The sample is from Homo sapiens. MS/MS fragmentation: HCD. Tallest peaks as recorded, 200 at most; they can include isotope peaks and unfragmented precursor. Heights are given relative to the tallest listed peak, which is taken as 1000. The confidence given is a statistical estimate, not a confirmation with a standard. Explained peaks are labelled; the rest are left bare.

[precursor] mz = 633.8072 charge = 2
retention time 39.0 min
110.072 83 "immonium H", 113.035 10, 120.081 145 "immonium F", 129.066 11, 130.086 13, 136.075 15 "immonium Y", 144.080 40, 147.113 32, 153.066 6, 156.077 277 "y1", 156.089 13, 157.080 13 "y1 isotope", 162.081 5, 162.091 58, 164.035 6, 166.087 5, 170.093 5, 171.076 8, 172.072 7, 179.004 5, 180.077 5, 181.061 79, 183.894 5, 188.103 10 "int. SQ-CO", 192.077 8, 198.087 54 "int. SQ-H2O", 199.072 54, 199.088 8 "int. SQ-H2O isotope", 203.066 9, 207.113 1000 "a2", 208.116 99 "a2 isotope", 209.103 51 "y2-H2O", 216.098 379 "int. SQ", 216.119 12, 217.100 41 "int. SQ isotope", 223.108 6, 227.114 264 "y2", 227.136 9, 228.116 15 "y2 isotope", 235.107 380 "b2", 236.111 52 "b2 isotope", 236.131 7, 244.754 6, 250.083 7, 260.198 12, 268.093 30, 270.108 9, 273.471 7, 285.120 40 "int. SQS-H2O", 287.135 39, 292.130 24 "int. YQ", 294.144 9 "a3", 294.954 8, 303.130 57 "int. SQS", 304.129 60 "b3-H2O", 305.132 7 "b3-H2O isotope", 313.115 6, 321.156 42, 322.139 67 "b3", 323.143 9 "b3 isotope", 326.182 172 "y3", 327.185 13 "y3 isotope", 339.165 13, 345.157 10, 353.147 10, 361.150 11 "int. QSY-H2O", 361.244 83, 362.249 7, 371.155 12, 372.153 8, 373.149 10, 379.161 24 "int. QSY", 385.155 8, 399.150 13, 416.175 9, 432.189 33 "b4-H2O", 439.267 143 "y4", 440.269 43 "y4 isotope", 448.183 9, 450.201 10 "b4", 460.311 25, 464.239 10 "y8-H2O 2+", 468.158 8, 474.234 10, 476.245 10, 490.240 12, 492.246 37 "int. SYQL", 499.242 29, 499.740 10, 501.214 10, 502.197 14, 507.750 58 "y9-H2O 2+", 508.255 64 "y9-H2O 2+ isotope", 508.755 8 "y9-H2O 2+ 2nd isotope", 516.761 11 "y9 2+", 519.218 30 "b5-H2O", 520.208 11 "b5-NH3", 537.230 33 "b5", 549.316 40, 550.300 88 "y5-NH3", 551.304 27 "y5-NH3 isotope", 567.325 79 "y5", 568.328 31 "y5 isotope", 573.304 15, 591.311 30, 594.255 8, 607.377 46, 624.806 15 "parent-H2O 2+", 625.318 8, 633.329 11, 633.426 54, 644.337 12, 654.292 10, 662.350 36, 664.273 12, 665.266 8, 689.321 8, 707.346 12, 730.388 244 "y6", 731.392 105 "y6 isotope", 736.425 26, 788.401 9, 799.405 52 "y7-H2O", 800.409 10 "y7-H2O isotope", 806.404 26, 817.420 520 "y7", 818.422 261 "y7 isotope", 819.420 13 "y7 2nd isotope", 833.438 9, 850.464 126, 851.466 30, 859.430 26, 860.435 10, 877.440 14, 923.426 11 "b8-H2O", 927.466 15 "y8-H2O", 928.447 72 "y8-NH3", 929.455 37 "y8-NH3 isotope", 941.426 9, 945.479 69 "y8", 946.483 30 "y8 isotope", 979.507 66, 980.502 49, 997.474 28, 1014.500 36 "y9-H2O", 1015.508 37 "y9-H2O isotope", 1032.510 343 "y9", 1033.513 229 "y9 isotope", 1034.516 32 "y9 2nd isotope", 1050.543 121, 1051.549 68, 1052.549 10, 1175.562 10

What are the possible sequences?
SFSQSYQLVAH
Reliability: 0.99
Alternatives: none found

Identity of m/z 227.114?
The peak at m/z 227.114 comes from y2, that is, the last 2 residues (AH), charge 1+.

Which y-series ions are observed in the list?
y1, y2, y3, y4, y5, y6, y7, y8 and y9.

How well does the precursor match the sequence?
Referenced to the computed m/z of 633.8093, the error is -3.3 ppm.